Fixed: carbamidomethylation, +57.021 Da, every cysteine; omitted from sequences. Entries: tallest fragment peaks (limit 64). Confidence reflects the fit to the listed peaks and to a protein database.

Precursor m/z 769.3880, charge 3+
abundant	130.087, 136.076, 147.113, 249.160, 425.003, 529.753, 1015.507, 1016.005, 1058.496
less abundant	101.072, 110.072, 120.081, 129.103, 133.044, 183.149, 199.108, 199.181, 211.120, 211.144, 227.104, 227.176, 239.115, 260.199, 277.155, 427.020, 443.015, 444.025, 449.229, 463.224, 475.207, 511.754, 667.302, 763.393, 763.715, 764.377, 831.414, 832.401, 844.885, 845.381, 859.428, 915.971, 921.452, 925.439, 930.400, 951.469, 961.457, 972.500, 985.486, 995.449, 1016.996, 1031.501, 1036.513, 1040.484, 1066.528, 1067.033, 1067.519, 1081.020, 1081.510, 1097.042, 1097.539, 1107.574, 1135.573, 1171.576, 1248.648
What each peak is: y1+ +K at 147.113, y7+ at 961.457, y8+ +P at 1058.496, y8++ at 529.753, y9+ +L at 1171.576, y16++ at 1015.507, y17++ +Y at 1097.042, b2+ +LY at 277.155, b7+ at 925.439, b7++ at 463.224, b8++ +P at 511.754, b9+ +I at 1135.573, b10+ +L at 1248.648, y1-H2O+ at 129.103, y1-NH3+ at 130.087, y8-H2O+ at 1040.484, y12-NH3++ at 764.377, a2+ at 249.160, prec-H2O+++ at 763.393, prec-NH3+++ at 763.715, PI-CO internal at 183.149, IL-CO internal at 199.181, PI internal at 211.144, IL internal at 227.176, imm(Q) at 101.072, imm(C(cam)) at 133.044, imm(Y) at 136.076, y16++ isotope at 1016.005, y17++ isotope at 1097.539
Suggested sequence: LYAEERYPILPEYLQCVK, carrying a sodium ion in place of a proton (+21.982 Da) at an undetermined site
Est. probability: 40%
Measured neutral mass: 2305.142 Da

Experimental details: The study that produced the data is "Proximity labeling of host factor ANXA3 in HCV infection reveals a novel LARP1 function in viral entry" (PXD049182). The protein sample was treated with trypsin for digestion. Run on Q Exactive, fragmented with HCD.